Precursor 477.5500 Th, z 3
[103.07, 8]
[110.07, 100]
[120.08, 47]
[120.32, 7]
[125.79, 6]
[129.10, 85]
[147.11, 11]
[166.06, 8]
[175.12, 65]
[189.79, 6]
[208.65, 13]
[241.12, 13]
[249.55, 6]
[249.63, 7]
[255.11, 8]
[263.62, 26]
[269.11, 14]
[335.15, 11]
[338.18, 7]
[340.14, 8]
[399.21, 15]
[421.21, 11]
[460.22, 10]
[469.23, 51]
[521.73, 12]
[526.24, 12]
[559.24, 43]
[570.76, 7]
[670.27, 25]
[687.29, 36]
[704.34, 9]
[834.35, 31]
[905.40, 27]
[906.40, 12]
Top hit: KEMHAFQC(cam)SHR (confidence 99%)
Intensity explained: 65%
Protein match: Phenazine biosynthesis-like domain-containing protein (PBLD, P30039)
Location: 248-258
Organism: Homo sapiens
Stretches of unproven order: K1-M3, S9-H10
Assignments: imm. H = 110.07, y1 = 175.12, imm. F = 120.08, y4 = 559.24, y5 = 687.29, y6 = 834.35, y7 = 905.40, b4++ = 263.62, y5-NH3 = 670.27, y3 = 399.21, int(MH) = 269.11, b2-NH3 = 241.12, y8++ = 521.73, b4 = 526.24, y5-H2O++ = 335.15, b4-NH3++ = 255.11, int(MHA) = 340.14

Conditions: This one is from Homo sapiens. The study asks whether proteolytic degradation of podocyte cytoskeletal proteins in kidneys donated after brain death relates to post-transplant graft dysfunction. Pooled donor kidney biopsies from suboptimal and good outcome groups were separated by SDS-PAGE, and gel lanes were cut into slices for protein topography and migration analysis (PROTOMAP). Each pool was run in two aliquot lanes. Biopsies homogenised in RIPA with inhibitors; pools of five per outcome separated by SDS-PAGE, lanes cut into horizontal slices, in-gel reduction, alkylation and trypsin digestion; nano-UHPLC-MS/MS on Q Exactive HF, label-free. Sample details: run type: fraction series; material: kidney cortex biopsy, pooled; fraction: gel slice 17. The digestion used trypsin. Tandem mass spectra were obtained on Q Exactive HF.